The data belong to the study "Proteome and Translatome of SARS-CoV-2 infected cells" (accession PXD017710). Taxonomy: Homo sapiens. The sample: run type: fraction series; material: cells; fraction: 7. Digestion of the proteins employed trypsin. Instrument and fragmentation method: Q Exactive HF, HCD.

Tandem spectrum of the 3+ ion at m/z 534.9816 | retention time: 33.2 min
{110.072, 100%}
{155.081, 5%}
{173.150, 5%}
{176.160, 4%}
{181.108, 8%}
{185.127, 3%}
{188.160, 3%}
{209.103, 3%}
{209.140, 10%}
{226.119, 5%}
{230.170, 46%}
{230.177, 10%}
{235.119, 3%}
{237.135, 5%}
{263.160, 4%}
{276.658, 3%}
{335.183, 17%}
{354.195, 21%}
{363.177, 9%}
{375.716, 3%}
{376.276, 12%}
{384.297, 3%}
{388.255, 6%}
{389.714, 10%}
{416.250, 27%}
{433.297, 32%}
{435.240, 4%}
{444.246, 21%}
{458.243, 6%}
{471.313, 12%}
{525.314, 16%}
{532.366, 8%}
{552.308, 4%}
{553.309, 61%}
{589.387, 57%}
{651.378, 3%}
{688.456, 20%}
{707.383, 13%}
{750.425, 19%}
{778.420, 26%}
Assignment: [TMT6plex]-WHPGAHVGVGK[TMT6plex]
Certainty: firm, 99%
Modifications: a TMT 6/10/11-plex tag on the N-terminus and a TMT 6/10/11-plex tag on K11; Molecular formula: C69[13C]8H117N19[15N]2O16; Intensity explained: 84%; Species: Homo sapiens; Neutral mass: 1601.923 Da; Order not shown by the fragments: P3-G4
Peak identities: H immonium = 110.072, int. PG = 155.081, int. AH-28 = 181.108, int. AH = 209.103, int. HV-28 = 209.140, int. PGA = 226.119, intact tag = 230.170, int. HP = 235.119, int. HV = 237.135, b4^2 = 354.195, int. HPGA = 363.177, y1 = 376.276, a1 = 388.255, b5^2 = 389.714, b1 = 416.250, y2 = 433.297, b6^2 = 458.243, a2 = 525.314, y3 = 532.366, b2 = 553.309, y4 = 589.387, y5 = 688.456, b4 = 707.383, a5 = 750.425, b5 = 778.420